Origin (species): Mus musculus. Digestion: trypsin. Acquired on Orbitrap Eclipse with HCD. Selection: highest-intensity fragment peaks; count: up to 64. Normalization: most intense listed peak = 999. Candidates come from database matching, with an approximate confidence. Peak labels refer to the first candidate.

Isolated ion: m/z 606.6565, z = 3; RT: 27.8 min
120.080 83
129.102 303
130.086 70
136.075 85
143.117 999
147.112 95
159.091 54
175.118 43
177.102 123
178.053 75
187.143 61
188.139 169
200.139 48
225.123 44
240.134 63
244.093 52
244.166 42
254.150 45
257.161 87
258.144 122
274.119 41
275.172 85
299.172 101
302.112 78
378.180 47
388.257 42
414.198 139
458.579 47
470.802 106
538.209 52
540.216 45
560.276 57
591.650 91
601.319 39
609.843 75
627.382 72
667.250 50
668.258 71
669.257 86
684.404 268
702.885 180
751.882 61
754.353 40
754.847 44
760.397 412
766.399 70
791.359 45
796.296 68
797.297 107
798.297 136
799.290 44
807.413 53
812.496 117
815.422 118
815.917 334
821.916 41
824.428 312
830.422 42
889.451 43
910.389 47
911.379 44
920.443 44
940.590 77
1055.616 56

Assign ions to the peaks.
| m/z | ion |
|---|---|
| 129.102 | y1-H2O |
| 130.086 | y1-NH3 |
| 136.075 | immonium Y |
| 143.117 | a1 |
| 147.112 | y1 |
| 159.091 | immonium W |
| 240.134 | internal-PAA |
| 244.093 | internal-QD |
| 257.161 | y2-H2O |
| 258.144 | y2-NH3 |
| 274.119 | internal-DW-CO |
| 275.172 | y2 |
| 299.172 | b2 |
| 302.112 | internal-DW |
| 388.257 | y3 |
| 414.198 | b3 |
| 470.802 | y9²⁺ |
| 609.843 | y11²⁺ |
| 627.382 | y6 |
| 684.404 | y7 |
| 702.885 | y12²⁺ |
| 751.882 | y13-NH3²⁺ |
| 760.397 | y13²⁺ |
| 812.496 | y8 |
| 815.422 | y14-H2O²⁺ |
| 815.917 | y14-NH3²⁺ |
| 824.428 | y14²⁺ |
| 940.590 | y9 |
| 1055.616 | y10 |

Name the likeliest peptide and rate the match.
[+57.0215]-IQDWYDKKGPAAIQK 85%; else other 15%

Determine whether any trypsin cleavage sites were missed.
missed=2; after K7 and K8.

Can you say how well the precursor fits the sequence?
The calculated m/z is 606.6563, so the error is +0.3 ppm.

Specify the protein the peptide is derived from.
Keratin, type I cytoskeletal 9 (KRT9, P35527, Homo sapiens), residues 185 to 199.